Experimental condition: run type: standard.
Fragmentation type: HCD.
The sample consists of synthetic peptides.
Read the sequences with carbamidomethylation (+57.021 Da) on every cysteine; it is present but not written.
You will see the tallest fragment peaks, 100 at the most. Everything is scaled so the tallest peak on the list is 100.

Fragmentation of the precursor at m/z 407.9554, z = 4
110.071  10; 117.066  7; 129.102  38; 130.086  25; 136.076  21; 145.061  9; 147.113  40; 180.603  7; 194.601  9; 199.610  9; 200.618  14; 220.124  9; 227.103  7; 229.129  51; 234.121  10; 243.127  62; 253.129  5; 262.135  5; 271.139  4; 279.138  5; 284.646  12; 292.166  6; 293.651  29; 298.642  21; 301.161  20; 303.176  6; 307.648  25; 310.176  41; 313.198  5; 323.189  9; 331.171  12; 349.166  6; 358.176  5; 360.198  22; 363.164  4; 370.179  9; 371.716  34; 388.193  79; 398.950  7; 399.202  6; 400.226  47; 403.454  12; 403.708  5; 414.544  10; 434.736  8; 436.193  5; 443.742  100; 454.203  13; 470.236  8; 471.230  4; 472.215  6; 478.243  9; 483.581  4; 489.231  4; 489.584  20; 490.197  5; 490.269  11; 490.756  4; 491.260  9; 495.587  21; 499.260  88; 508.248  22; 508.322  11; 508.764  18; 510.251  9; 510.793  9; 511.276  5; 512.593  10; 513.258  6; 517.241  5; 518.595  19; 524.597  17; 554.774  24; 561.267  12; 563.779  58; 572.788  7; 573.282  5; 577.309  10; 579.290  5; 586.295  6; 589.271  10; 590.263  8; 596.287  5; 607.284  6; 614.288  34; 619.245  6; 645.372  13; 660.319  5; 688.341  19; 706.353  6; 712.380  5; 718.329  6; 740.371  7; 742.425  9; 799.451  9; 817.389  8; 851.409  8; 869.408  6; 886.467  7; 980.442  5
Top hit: GSRSPEESGPHVVYK (confidence 99%)
Modifications: none
Chemical formula: C70H109N21O24
Calculated mass: 1627.7954 Da
Backbone bonds with an ion: 12 of 14
Ion assignments: 110.071 = imm H; 117.066 = a2; 129.102 = y1-H2O; 130.086 = y1-NH3; 136.076 = imm Y; 145.061 = b2; 147.113 = y1; 194.601 = b4(2+); 227.103 = int PE; 234.121 = b5-H2O(2+); 243.127 = b5(2+); 292.166 = y2-H2O; 298.642 = b6-H2O(2+); 301.161 = b3; 307.648 = b6(2+); 310.176 = y2; 323.189 = y5(2+); 331.171 = int SRS; 360.198 = a4; 363.164 = b7-H2O(2+); 370.179 = b4-H2O; 371.716 = y6(2+); 388.193 = b4; 400.226 = y7(2+); 403.454 = prec-H2O(4+); 403.708 = prec-H2O(4+) iso1; 414.544 = y11(3+); 434.736 = y8-H2O(2+); 443.742 = y8(2+); 470.236 = int RSPE; 495.587 = y13(3+); 499.260 = y9-H2O(2+); 524.597 = y14(3+); 563.779 = y10-H2O(2+); 572.788 = y10(2+); 586.295 = a6; 614.288 = b6; 645.372 = y5; 660.319 = b13(2+); 742.425 = y6; 799.451 = y7